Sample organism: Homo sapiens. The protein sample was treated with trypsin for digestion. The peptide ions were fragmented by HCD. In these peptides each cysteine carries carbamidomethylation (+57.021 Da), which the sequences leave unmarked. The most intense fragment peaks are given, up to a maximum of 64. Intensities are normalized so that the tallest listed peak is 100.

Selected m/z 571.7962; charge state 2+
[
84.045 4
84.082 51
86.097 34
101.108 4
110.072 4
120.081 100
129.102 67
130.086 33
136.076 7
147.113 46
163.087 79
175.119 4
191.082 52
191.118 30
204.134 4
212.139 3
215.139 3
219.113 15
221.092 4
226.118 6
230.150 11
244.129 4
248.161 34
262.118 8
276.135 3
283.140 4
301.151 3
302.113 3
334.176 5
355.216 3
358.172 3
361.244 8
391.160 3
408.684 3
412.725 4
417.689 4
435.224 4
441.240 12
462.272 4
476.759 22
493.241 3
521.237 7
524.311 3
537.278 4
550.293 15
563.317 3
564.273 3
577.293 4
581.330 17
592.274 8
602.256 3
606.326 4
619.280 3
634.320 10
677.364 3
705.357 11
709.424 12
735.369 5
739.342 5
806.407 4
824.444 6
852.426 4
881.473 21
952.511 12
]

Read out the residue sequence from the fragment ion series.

The neutral mass of the precursor (m/z 571.7962, 2+) is 1141.578 Da.

y ions in order from the C-terminus, measured from water plus a proton (19.018):
y1 147.113: +128.095 = K
y2 248.161: +101.048 = T
y3 361.244: +113.083 = L/I
y4 524.311: +163.067 = Y
y5 581.330: +57.019 = G
y6 709.424: +128.094 = K
y7 824.444: +115.020 = D
y8 881.473: +57.029 = G
y9 952.511: +71.038 = A
The gap from the last y ion to the whole peptide (MH+) is 190.07, which corresponds to F with the terminal +43.01

The b ions, taken from the N-terminus, build up from a proton (1.007):
b1 191.082: +190.075 = F with the terminal +43.01
b2 262.118: +71.036 = A
b? 619.280: +357.162 = residues not identified by this step

We match the spectrum to [Carbamyl]-FAGDKGYLTK, calculated mass 1141.577 Da. The masses do not tell L from I, so that choice is not read from the ladders.

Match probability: 99%
Marked peaks:
84.082: K-NH3 immonium
86.097: L/I immonium
101.108: K immonium
120.081: F immonium
129.102: y1-H2O
130.086: y1-NH3
136.076: Y immonium
147.113: y1
163.087: a1
191.082: b1
215.139: internal LT
221.092: internal GY
230.150: y2-H2O
244.129: internal DK
248.161: y2
262.118: b2
301.151: internal GDK
334.176: internal GYL
355.216: y6²⁺
358.172: internal GDKG
361.244: y3
412.725: y7²⁺
435.224: internal GYLT
441.240: y8²⁺
462.272: internal KGYL
476.759: y9²⁺
524.311: y4
563.317: y5-H2O
581.330: y5
602.256: b6-NH3
619.280: b6
709.424: y6
824.444: y7
881.473: y8
952.511: y9